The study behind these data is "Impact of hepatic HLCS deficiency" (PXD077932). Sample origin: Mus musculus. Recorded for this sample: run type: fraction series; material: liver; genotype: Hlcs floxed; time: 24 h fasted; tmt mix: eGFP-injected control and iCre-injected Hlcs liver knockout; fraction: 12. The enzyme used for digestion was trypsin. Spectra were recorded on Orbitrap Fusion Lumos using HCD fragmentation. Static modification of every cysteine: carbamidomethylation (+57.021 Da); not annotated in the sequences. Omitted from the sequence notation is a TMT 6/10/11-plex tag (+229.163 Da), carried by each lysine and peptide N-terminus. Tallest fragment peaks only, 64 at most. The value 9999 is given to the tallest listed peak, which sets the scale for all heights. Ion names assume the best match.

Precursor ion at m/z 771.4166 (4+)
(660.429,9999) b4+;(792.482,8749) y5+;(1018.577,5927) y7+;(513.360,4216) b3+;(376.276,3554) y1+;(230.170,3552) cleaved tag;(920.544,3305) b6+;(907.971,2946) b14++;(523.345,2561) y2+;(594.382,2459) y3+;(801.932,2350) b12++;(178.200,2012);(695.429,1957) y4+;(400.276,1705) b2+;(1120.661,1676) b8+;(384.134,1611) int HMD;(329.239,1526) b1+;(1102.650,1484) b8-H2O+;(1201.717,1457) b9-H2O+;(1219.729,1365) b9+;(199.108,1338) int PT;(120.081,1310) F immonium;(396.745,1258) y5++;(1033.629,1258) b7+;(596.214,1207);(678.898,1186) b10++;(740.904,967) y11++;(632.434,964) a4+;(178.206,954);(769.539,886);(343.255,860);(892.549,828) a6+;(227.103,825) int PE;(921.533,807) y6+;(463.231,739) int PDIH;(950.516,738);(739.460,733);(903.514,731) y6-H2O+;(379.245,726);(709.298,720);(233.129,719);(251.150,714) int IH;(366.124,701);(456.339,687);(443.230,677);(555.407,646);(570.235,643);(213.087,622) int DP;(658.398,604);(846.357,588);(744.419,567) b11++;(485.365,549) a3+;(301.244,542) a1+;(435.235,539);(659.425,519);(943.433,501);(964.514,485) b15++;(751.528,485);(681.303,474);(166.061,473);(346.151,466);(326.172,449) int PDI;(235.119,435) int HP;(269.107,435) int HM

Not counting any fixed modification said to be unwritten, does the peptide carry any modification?
None.

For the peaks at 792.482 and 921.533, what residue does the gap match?
Here the gap is 129.051, a match for glutamate (E) with its residue mass of 129.043.

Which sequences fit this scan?
VALFPYLSVHMDPDIHPEPTAFK (0.99)

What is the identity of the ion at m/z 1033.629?
That's b7+ at m/z 1033.629, in other words the first 7 residues (VALFPYL), charge 1+.

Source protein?
7-alpha-hydroxycholest-4-en-3-one 12-alpha-hydroxylase (Cyp8b1, O88962), residues 381 to 403.

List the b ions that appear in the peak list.
b1, b2, b3, b4, b6, b7, b8, b9, b10, b11, b12, b14 and b15.

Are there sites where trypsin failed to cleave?
No missed cleavages.